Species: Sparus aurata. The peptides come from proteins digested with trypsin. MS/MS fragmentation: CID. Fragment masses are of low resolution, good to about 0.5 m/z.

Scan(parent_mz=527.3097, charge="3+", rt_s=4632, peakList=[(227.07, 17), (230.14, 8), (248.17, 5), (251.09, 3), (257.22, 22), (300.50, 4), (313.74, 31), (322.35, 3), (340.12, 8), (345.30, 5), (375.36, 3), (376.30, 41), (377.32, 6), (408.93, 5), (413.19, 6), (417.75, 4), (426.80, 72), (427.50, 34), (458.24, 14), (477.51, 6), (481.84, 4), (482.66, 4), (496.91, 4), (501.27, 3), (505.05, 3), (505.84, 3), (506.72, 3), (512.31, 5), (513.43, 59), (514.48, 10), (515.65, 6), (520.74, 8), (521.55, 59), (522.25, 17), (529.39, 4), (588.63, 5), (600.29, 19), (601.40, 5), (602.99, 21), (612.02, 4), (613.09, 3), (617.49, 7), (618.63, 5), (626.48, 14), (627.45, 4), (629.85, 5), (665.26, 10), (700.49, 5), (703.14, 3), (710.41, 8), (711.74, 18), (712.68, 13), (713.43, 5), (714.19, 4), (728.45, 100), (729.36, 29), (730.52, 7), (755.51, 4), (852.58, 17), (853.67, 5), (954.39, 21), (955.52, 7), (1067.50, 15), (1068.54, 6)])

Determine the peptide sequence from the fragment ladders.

A precursor at m/z 527.3097 with charge 3+ means a neutral mass of 1578.907 Da.

The y-ion series, read from the C-terminus, with a start of 19.018 (water plus a proton):
y1 376.30: +357.28 = K(+229.16)
y2 513.43: +137.13 = H
y3 626.48: +113.05 = L/I
y4 755.51: +129.03 = E
y5 852.58: +97.07 = P
What is left from the last y ion to MH+: 727.33 = a gap (residues unknown)

Series: b; read from: N-terminus; start: a proton (1.007):
b1 345.30: +344.29 = D with the terminal +229.16
b2 458.24: +112.94 = L/I
b3 529.39: +71.15 = A
b4 600.29: +70.90 = A
b5 728.45: +128.16 = Q
b7 954.39: +225.94 = a gap consistent with E + P, or L/I + L/I
b8 1067.50: +113.11 = L/I
The whole peptide (MH+ - H2O) lies 494.40 above the last b ion, matching a gap consistent with H + K(+229.16)

The peptide assignment is (tmt)-DLAAQPELHK(tmt), for which the calculated mass is 1578.914 Da. Telling L from I takes more than these masses.

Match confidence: 99%
Fragment ions: 376.30 -> y1, 513.43 -> y2, 257.22 -> y2++, 626.48 -> y3, 313.74 -> y3++, 755.51 -> y4, 852.58 -> y5, 426.80 -> y5++, 345.30 -> b1, 458.24 -> b2, 529.39 -> b3, 600.29 -> b4, 728.45 -> b5, 954.39 -> b7, 1067.50 -> b8, 602.99 -> b9++, 710.41 -> b5-H2O, 501.27 -> a3, 521.55 -> p-H2O+++, 377.32 -> y1 M+1, 514.48 -> y2 M+1, 601.40 -> b4 M+1, 627.45 -> y3 M+1, 729.36 -> b5 M+1, 853.67 -> y5 M+1, 955.52 -> b7 M+1, 1068.54 -> b8 M+1